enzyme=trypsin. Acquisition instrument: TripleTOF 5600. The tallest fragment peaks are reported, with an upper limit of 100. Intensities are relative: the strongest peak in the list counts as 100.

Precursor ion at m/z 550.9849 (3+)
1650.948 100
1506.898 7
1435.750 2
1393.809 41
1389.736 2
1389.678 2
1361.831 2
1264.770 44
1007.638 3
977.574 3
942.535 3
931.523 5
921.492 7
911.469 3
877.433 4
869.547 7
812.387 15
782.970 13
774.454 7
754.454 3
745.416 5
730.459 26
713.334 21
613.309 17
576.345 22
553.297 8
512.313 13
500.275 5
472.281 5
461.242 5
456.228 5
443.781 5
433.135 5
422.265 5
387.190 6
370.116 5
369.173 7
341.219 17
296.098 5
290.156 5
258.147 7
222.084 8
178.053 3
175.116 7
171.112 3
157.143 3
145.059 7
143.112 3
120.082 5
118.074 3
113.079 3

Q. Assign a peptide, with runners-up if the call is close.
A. SGLELQHRPVVLFR, 0.99

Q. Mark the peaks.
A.
m/z 120.082: imm. F
m/z 145.059: b2+
m/z 171.112: int(GL)
m/z 175.116: y1+
m/z 258.147: b3+
m/z 369.173: b4-H2O+
m/z 387.190: b4+
m/z 443.781: y7++
m/z 461.242: b8++
m/z 472.281: a5+
m/z 500.275: b5+
m/z 512.313: y8++
m/z 576.345: y9++
m/z 730.459: y6+
m/z 869.547: y7-NH3+
m/z 921.492: b8+
m/z 1264.770: y10+
m/z 1393.809: y11+
m/z 1506.898: y12+
m/z 1650.948: precursor+

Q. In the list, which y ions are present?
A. y1, y6, y7, y8, y9, y10, y11 and y12.

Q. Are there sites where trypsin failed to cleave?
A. Count: 0.

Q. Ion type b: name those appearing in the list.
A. b2, b3, b4, b5 and b8.